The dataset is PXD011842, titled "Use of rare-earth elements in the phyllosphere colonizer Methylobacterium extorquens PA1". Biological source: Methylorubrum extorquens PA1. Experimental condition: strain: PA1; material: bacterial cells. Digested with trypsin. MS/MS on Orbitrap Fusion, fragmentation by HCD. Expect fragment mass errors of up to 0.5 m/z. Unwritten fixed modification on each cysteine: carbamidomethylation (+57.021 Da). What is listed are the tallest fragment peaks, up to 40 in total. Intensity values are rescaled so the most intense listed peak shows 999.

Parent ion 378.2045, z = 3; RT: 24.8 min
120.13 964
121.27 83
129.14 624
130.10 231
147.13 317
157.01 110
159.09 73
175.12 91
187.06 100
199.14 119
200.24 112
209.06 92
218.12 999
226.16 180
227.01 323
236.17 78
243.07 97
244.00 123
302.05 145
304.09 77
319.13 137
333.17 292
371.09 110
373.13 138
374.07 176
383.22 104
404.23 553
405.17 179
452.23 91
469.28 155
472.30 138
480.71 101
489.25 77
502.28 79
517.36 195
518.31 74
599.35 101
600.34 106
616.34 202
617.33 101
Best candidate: NKPEFLADAK (99%)
Modified residues: none | Molecular formula: C51H81N13O16 | Theoretical neutral mass: 1131.5924 Da | Explained intensity: 62% | Backbone bonds with an ion: 7 of 9 | Source protein: Aldehyde dehydrogenase (aldA, A0A1S1P1Q5) | Location: 2-11 | Neutral mass: 1131.592 Da
Marked peaks:
120.13 964 immonium F
121.27 83 n/a
129.14 624 y1-H2O
130.10 231 n/a
147.13 317 y1
157.01 110 n/a
159.09 73 n/a
175.12 91 n/a
187.06 100 n/a
199.14 119 n/a
200.24 112 n/a
209.06 92 n/a
218.12 999 y2
226.16 180 b2-NH3
227.01 323 n/a
236.17 78 n/a
243.07 97 b2
244.00 123 n/a
302.05 145 n/a
304.09 77 n/a
319.13 137 n/a
333.17 292 y3
371.09 110 n/a
373.13 138 n/a
374.07 176 n/a
383.22 104 n/a
404.23 553 y4
405.17 179 y4 isotope
452.23 91 b4-NH3
469.28 155 b4
472.30 138 n/a
480.71 101 n/a
489.25 77 n/a
502.28 79 n/a
517.36 195 y5
518.31 74 y5 isotope
599.35 101 n/a
600.34 106 n/a
616.34 202 b5
617.33 101 b5 isotope